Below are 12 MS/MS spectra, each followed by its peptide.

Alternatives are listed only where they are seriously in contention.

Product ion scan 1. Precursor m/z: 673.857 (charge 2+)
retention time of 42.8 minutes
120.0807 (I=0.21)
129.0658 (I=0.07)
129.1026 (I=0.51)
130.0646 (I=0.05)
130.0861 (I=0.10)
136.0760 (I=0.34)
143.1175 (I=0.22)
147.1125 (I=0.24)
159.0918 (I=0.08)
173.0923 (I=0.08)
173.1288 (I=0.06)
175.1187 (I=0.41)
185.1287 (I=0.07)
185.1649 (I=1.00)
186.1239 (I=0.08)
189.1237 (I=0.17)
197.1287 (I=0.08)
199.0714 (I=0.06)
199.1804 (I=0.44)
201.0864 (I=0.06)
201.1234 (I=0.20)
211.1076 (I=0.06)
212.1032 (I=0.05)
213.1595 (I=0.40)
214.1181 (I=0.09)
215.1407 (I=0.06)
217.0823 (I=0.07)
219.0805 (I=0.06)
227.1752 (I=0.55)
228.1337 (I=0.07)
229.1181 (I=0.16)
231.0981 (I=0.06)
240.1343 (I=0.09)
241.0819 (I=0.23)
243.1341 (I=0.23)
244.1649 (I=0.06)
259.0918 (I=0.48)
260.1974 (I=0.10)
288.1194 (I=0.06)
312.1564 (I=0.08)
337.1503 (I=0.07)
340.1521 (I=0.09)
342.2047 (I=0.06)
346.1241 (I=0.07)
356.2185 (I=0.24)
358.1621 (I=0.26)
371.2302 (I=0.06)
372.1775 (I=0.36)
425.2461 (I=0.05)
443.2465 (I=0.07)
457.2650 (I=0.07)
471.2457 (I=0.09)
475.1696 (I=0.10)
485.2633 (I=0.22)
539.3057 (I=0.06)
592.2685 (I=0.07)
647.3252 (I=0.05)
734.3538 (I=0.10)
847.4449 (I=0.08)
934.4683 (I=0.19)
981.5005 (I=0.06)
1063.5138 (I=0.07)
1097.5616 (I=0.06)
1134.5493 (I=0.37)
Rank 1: VIAESLSEEEIK
Confidence: 99%
Interpreted peaks: {"147.1125": "y1", "260.1974": "y2", "647.3252": "y5", "734.3538": "y6", "847.4449": "y7", "934.4683": "y8", "1063.5138": "y9", "1134.5493": "y10", "213.1595": "b2", "129.1026": "y1-H2O", "130.0861": "y1-NH3", "371.2302": "y3-H2O", "185.1649": "a2", "288.1194": "int AES", "346.1241": "int SEE", "372.1775": "int EEI", "475.1696": "int SEEE"}

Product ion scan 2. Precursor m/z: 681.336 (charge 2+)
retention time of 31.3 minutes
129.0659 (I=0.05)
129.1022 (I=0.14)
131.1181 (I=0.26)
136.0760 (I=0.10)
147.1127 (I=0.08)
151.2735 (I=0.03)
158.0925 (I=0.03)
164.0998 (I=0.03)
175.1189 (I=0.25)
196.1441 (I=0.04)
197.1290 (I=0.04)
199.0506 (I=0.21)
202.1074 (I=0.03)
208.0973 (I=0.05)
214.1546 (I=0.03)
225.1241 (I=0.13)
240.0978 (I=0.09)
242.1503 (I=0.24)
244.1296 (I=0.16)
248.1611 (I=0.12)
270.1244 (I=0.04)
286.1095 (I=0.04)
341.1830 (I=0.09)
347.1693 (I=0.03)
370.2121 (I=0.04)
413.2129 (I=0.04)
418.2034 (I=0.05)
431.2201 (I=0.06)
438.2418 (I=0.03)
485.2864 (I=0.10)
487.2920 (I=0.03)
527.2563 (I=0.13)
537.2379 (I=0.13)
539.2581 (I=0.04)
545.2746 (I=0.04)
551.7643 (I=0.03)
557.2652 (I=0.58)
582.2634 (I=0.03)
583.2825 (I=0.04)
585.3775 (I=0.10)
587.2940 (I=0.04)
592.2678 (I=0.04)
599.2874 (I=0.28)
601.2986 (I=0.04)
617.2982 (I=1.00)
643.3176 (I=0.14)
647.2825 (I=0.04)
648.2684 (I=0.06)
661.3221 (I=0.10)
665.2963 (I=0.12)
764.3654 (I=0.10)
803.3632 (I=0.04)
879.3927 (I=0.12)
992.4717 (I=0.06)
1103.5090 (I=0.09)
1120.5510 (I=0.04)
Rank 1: LQQLDVQC(cam)ETK
Confidence: 90%
Interpreted peaks: {"147.1127": "y1", "248.1611": "y2", "537.2379": "y4", "665.2963": "y5", "764.3654": "y6", "879.3927": "y7", "992.4717": "y8", "1120.5510": "y9", "242.1503": "b2", "370.2121": "b3", "129.1022": "y1-H2O", "647.2825": "y5-H2O", "648.2684": "y5-NH3", "1103.5090": "y9-NH3", "551.7643": "y9-H2O++", "225.1241": "b2-NH3", "214.1546": "a2"}

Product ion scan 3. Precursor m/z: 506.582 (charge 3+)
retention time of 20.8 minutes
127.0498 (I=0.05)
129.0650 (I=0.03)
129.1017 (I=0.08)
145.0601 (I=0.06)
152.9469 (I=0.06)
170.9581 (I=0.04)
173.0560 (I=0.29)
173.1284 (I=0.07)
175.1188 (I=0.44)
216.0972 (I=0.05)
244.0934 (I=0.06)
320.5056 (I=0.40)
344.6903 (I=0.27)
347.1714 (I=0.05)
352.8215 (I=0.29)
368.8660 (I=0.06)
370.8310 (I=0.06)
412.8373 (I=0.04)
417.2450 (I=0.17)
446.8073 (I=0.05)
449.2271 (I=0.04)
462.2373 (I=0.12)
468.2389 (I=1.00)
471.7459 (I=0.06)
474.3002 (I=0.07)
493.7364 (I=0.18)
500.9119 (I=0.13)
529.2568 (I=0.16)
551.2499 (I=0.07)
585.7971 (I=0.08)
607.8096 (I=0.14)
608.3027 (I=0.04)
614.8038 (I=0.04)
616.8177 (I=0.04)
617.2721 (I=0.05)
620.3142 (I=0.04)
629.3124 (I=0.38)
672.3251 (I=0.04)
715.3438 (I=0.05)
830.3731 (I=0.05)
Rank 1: DGASIDRDRDIER
Confidence: 99%
Interpreted peaks: {"175.1188": "y1", "417.2450": "y3", "344.6903": "y5++", "468.2389": "y12+++", "173.0560": "b2", "244.0934": "b3", "715.3438": "b7", "830.3731": "b8", "493.7364": "b9++", "551.2499": "b10++", "471.7459": "y7-NH3++", "529.2568": "y8-NH3++", "585.7971": "y9-NH3++", "629.3124": "y10-NH3++", "145.0601": "a2", "216.0972": "a3", "500.9119": "p-NH3+++", "129.0650": "int GA"}

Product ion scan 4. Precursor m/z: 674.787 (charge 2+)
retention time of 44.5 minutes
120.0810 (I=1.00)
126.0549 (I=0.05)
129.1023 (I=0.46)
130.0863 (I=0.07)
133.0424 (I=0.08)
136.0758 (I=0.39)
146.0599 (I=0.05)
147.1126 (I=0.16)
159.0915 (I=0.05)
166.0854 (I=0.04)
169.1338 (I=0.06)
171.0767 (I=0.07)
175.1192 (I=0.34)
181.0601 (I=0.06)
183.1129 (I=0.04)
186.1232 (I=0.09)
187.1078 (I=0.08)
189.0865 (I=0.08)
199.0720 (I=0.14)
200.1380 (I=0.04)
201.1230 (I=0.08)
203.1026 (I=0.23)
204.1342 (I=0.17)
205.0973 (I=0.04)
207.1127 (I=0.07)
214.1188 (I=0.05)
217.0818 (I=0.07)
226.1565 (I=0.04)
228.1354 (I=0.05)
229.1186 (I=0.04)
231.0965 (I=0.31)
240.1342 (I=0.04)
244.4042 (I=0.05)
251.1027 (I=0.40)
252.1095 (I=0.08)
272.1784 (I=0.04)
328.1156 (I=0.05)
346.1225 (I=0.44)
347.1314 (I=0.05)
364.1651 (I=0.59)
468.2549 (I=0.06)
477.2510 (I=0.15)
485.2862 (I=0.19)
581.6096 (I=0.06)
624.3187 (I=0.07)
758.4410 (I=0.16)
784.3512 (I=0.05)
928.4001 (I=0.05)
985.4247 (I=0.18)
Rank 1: ESFGGSC(cam)FIC(cam)GK
Confidence: 99%
Interpreted peaks: {"147.1126": "y1", "204.1342": "y2", "364.1651": "y3", "477.2510": "y4", "624.3187": "y5", "784.3512": "y6", "928.4001": "y8", "217.0818": "b2", "129.1023": "y1-H2O", "130.0863": "y1-NH3", "186.1232": "y2-H2O", "187.1078": "y2-NH3", "199.0720": "b2-H2O", "189.0865": "a2", "120.0810": "imm(F)", "133.0424": "imm(C(cam))"}

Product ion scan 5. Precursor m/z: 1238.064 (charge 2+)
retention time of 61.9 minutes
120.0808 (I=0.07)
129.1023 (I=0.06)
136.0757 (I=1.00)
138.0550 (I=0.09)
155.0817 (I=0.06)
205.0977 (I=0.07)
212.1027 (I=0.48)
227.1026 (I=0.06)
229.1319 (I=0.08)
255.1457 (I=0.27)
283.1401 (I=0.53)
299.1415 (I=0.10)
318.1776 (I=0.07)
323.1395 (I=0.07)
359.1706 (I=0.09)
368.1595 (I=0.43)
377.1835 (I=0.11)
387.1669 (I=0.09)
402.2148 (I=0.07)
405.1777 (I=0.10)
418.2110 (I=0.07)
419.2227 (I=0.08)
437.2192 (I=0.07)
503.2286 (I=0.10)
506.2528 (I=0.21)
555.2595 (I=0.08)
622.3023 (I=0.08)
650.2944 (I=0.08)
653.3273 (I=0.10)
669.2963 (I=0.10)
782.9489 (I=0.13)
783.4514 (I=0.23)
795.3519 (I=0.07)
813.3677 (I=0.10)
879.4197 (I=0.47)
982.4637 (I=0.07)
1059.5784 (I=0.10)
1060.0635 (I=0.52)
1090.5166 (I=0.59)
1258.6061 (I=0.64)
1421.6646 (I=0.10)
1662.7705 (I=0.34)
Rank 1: FGYYPGGAPGSYPAPNPEFSTGNK
Confidence: 90%
Interpreted peaks: {"318.1776": "y3", "419.2227": "y4", "506.2528": "y5", "653.3273": "y6", "879.4197": "y8", "1090.5166": "y10", "1258.6061": "y12", "1421.6646": "y13", "1662.7705": "y16", "205.0977": "b2", "368.1595": "b3", "813.3677": "b8", "129.1023": "y1-H2O", "795.3519": "b8-H2O", "155.0817": "int PG", "212.1027": "int PN", "227.1026": "int PE", "283.1401": "int APN", "405.1777": "int PGSY", "120.0808": "imm(F)", "136.0757": "imm(Y)"}

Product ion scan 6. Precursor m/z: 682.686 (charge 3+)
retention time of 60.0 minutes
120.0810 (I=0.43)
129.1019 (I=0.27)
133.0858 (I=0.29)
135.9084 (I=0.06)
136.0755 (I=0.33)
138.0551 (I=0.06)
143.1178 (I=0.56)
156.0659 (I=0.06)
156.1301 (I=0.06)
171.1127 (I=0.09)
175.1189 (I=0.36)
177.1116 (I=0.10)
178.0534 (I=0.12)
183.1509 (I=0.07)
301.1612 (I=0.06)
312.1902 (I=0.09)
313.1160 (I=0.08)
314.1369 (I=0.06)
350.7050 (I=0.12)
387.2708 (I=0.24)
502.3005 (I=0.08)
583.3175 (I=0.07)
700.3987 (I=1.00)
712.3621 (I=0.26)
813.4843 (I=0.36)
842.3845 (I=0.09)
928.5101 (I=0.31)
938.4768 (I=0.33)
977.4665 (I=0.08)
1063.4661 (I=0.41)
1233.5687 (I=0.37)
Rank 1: AVSGRPGGC(cam)YLDIPTDVLR
Confidence: 90%
Interpreted peaks: {"175.1189": "y1", "387.2708": "y3", "502.3005": "y4", "700.3987": "y6", "350.7050": "y6++", "813.4843": "y7", "928.5101": "y8", "938.4768": "y17++", "171.1127": "b2", "1233.5687": "b12", "143.1178": "a2", "301.1612": "int SGR", "312.1902": "int IPT", "314.1369": "int PTD", "136.0755": "imm(Y)"}

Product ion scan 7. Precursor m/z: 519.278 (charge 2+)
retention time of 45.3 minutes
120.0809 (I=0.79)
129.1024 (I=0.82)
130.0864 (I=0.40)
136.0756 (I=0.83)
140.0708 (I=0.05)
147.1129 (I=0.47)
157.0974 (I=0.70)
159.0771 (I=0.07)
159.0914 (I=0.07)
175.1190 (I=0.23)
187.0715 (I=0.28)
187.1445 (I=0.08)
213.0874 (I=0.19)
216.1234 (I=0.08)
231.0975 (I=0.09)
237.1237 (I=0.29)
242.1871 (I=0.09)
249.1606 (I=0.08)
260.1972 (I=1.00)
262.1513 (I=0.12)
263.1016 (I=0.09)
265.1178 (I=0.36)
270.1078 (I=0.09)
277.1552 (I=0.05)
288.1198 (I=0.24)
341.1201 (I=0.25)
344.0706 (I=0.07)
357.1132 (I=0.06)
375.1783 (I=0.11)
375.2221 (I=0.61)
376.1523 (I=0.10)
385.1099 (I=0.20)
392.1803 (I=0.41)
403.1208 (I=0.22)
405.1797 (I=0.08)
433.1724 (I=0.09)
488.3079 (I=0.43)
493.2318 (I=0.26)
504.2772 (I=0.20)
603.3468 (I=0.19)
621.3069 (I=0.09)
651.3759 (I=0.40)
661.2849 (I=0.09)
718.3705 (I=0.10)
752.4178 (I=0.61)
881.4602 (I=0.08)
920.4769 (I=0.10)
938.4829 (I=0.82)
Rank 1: VGETYLDLK
Confidence: 99%
Interpreted peaks: {"147.1129": "y1", "260.1972": "y2", "375.2221": "y3", "488.3079": "y4", "651.3759": "y5", "752.4178": "y6", "881.4602": "y7", "938.4829": "y8", "157.0974": "b2", "130.0864": "y1-NH3", "242.1871": "y2-H2O", "920.4769": "y8-H2O", "129.1024": "a2", "159.0771": "int GE-CO", "187.0715": "int GE", "213.0874": "int ET-H2O", "231.0975": "int ET", "237.1237": "int TY-CO", "249.1606": "int YL-CO", "265.1178": "int TY", "270.1078": "int GET-H2O", "277.1552": "int YL", "288.1198": "int GET", "392.1803": "int YLD", "493.2318": "int TYLD", "136.0756": "imm(Y)"}

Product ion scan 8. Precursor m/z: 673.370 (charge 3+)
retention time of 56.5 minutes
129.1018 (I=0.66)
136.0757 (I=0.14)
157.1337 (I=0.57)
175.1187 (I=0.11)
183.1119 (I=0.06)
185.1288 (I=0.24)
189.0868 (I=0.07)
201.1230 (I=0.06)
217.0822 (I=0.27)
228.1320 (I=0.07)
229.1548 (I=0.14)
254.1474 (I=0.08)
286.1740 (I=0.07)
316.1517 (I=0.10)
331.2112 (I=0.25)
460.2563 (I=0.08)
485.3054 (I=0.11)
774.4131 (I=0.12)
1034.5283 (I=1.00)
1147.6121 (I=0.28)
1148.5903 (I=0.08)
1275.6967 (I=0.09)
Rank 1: ALSEVSGVKLPYNSIEGVR
Confidence: 90%
Interpreted peaks: {"175.1187": "y1", "331.2112": "y3", "460.2563": "y4", "774.4131": "y7", "1034.5283": "y9", "1147.6121": "y10", "1275.6967": "y11", "185.1288": "b2", "254.1474": "b3-H2O", "157.1337": "a2", "183.1119": "int LS-H2O", "189.0868": "int SE-CO", "201.1230": "int LS", "217.0822": "int SE", "316.1517": "int SEV", "136.0757": "imm(Y)"}

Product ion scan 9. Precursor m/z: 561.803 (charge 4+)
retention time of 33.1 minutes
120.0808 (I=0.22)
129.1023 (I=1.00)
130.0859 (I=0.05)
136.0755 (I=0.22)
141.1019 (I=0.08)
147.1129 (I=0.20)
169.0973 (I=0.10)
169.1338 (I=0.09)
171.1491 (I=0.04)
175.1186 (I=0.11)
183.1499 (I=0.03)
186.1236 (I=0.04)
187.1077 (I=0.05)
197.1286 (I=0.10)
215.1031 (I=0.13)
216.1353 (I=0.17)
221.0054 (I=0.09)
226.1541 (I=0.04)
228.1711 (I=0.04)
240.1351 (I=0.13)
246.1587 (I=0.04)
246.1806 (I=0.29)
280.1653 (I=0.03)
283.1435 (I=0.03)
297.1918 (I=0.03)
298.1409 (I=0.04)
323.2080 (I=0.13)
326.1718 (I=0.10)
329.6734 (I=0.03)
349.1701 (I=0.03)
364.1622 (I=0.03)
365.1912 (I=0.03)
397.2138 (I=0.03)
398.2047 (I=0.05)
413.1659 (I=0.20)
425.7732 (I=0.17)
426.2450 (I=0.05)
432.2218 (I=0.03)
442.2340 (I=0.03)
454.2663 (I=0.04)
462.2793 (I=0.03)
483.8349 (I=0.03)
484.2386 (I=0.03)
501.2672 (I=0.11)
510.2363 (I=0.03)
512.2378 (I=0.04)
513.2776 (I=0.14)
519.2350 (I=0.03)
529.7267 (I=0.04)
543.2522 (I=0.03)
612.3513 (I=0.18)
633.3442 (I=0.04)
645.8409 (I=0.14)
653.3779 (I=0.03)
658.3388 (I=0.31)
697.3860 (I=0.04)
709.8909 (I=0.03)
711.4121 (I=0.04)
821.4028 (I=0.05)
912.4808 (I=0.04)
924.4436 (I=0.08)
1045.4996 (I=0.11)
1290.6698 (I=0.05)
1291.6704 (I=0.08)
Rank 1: SKVDAPVEKPPKFYPAEDVK
Confidence: 99%
Interpreted peaks: {"147.1129": "y1", "246.1806": "y2", "658.3388": "y6", "329.6734": "y6++", "821.4028": "y7", "1290.6698": "y11", "645.8409": "y11++", "709.8909": "y12++", "216.1353": "b2", "501.2672": "b5", "697.3860": "b7", "426.2450": "b12+++", "129.1023": "y1-H2O", "130.0859": "y1-NH3", "228.1711": "y2-H2O", "297.1918": "b3-H2O", "484.2386": "b5-NH3", "298.1409": "int PAE", "323.2080": "int KPP", "326.1718": "int PVE", "413.1659": "int PAED", "454.2663": "int PVEK", "512.2378": "int PAEDV", "120.0808": "imm(F)", "136.0755": "imm(Y)", "1291.6704": "y11 isotope"}

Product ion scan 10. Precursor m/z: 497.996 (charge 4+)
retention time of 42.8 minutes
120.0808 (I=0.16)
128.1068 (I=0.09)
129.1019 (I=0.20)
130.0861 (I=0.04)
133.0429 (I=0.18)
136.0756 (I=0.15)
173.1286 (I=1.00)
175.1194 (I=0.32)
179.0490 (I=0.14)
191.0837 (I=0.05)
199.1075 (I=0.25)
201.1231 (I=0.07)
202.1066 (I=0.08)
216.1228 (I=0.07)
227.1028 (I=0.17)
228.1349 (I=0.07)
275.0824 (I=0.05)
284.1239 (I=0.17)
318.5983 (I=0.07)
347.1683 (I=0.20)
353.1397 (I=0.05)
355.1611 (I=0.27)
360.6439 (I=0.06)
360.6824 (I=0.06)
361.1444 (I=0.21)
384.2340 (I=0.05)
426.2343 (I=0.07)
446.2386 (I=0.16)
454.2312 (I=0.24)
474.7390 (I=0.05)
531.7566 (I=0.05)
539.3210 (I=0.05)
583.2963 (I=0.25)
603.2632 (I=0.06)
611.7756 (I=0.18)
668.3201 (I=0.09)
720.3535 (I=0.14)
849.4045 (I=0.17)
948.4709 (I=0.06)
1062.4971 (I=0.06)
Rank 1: SIPEGAVIC(cam)NVEHHVGDR
Confidence: 99%
Interpreted peaks: {"175.1194": "y1", "347.1683": "y3", "446.2386": "y4", "583.2963": "y5", "720.3535": "y6", "360.6824": "y6++", "849.4045": "y7", "948.4709": "y8", "474.7390": "y8++", "1062.4971": "y9", "531.7566": "y9++", "611.7756": "y10++", "668.3201": "y11++", "201.1231": "b2", "603.2632": "y10-NH3++", "173.1286": "a2", "199.1075": "int PE-CO", "227.1028": "int PE", "228.1349": "int GAV", "275.0824": "int C(cam)N", "284.1239": "int PEG", "355.1611": "int PEGA", "454.2312": "int PEGAV", "133.0429": "imm(C(cam))"}

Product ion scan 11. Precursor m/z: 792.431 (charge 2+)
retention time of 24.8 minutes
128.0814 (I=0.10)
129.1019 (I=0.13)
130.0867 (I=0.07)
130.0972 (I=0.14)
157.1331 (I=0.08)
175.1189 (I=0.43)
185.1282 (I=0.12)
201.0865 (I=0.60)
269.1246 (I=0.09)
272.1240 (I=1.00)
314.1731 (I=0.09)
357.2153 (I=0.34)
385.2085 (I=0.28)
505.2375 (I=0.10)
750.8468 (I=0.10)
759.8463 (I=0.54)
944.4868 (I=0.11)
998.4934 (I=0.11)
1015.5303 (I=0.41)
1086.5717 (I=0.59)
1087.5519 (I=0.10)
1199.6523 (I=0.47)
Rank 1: AEAILAATNNRPTNK
Confidence: 90%
Interpreted peaks: {"944.4868": "y8", "1015.5303": "y9", "1086.5717": "y10", "1199.6523": "y11", "201.0865": "b2", "272.1240": "b3", "385.2085": "b4", "129.1019": "y1-H2O", "130.0867": "y1-NH3", "998.4934": "y9-NH3", "357.2153": "a4", "157.1331": "int AI-CO", "185.1282": "int AI", "314.1731": "int EAI"}

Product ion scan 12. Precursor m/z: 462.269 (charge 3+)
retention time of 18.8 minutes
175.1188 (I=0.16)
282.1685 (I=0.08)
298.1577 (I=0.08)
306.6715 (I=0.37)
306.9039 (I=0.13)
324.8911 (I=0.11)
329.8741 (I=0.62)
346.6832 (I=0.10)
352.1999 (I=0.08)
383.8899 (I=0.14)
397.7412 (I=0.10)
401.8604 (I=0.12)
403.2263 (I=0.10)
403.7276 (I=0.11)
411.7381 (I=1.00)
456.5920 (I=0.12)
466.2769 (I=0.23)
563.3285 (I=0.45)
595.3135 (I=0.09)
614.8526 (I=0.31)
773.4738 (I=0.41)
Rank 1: RQGGGRPLPPPPR
Confidence: 90%
Interpreted peaks: {"175.1188": "y1", "466.2769": "y4", "563.3285": "y5", "282.1685": "y5++", "773.4738": "y7", "614.8526": "y12++", "306.6715": "b6++", "411.7381": "b8++", "352.1999": "y3-NH3", "298.1577": "b6-NH3++", "346.6832": "b7-NH3++", "403.2263": "b8-NH3++", "456.5920": "p-NH3+++"}

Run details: Organism: Arabidopsis thaliana. Sample details: material: seedlings; time: 10 days growth; medium: liquid half-strength Murashige and Skoog with 1% sucrose; extract: microsomal fraction, anti-GFP immunoprecipitation. The sample was digested using trypsin. The fragmentation method was HCD, and the measurements were made on Q Exactive HF.